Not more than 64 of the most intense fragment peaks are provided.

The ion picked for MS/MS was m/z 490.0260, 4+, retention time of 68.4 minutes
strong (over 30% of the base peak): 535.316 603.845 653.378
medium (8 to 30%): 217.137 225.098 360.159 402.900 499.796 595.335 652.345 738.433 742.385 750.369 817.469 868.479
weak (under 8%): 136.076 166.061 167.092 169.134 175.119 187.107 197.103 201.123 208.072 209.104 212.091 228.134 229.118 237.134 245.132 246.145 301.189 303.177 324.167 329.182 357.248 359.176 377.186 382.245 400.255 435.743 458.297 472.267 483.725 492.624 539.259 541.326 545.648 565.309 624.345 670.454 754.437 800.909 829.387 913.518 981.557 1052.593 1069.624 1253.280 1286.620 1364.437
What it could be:
#1 SHVGTGIVHAINNVVRGAR (99%)
PTMs: none
Elemental formula: C83H141N31O24
Matched intensity: 72%
Cleavages seen: 10 of 18
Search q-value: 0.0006
Source protein: Collagen alpha-2(VI) chain (Col6a2, Q02788)
Location: 930-948
Specificity: one end was not made by the enzyme
Order taken from the database: S1-H2, G4-T5, I11-R16, G17-A18
Marked peaks: 175.119 is y1, 197.103 is a2, 209.104 is HA internal, 225.098 is b2, 228.134 is IN internal, 237.134 is HV internal, 303.177 is y3, 324.167 is b3, 329.182 is GTGI internal, 402.900 is y11+++, 492.624 is y14+++, 499.796 is y9++, 535.316 is y10++, 539.259 is b6, 541.326 is y5-NH3, 595.335 is y11-NH3++, 603.845 is y11++, 624.345 is a7, 652.345 is b7, 653.378 is y12++, 738.433 is y14++, 754.437 is y7-NH3, 817.469 is y16++, 868.479 is y8-NH3, 981.557 is y9-NH3, 1052.593 is y10-NH3, 1069.624 is y10

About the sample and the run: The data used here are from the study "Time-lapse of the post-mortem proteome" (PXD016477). The sample is from Mus musculus. Dentaries cleaned, crushed, HCl-demineralised; pellet resuspended in ammonium bicarbonate/DTT/urea, trypsin digested; nano-LC C18 120 min gradient on Q Exactive, DDA top-10, label-free spectral counting. Experimental condition: strain: CBB6F1; material: mandible (dentary); genotype: wild type; treatment: post-mortem at 21 °C; time: 24 h post-mortem. For digestion, trypsin was used. Instrument = Q Exactive.